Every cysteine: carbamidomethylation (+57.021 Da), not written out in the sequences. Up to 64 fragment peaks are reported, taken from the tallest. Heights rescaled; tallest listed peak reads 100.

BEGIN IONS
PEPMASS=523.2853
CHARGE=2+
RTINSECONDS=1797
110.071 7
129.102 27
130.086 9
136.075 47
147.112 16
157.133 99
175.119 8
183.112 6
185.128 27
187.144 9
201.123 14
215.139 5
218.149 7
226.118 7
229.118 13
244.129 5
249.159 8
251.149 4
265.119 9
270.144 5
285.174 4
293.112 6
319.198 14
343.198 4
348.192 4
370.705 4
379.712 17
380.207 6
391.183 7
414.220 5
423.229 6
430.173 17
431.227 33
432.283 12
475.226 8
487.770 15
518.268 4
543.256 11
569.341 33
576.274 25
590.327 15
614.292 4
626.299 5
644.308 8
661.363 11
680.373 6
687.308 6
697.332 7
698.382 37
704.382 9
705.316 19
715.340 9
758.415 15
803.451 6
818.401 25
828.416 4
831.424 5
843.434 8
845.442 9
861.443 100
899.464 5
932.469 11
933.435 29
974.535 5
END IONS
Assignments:
147.11  y1
218.15  y2
319.20  y3
432.28  y4
569.34  y5
285.17  y5^2
698.38  y6
861.44  y7
431.23  y7^2
974.54  y8
487.77  y8^2
185.13  b2
348.19  b3
614.29  b5
828.42  b7
899.46  b8
129.10  y1-H2O
130.09  y1-NH3
201.12  y2-NH3
680.37  y6-H2O
843.43  y7-H2O
157.13  a2
187.14  internal LT-CO
215.14  internal LT
251.15  internal HL
265.12  internal YE-CO
293.11  internal YE
430.17  internal YEH
543.26  internal LYEH
110.07  Imm-H
136.08  Imm-Y
What it could be:
* ALYEHLTAK	99%
Modified residues: none
Formula: C48H76N12O14
Calculated monoisotopic mass: 1044.5604 Da
Cleavages seen: 8 of 8
Protein match: Leucine-rich PPR motif-containing protein, mitochondrial (LRPPRC, P42704)
Protein positions: 1339-1347
Order not fixed by the main ion series: none
Apparently also in the isolation window: IDLETGENR (2+, m/z 523.76): y1 175.12, b2 229.12, y4 475.23, y5 576.27, y6 705.32, y7 818.40

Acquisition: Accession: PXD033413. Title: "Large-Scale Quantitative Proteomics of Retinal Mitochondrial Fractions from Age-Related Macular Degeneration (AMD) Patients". The sample under study is from Homo sapiens. The sample: material: retinal pigment epithelium, organelle-enriched fraction; clinical group: early AMD (Minnesota Grading System stage 2). Proteins were cut into peptides with trypsin. The measurements were made on Orbitrap Fusion Lumos.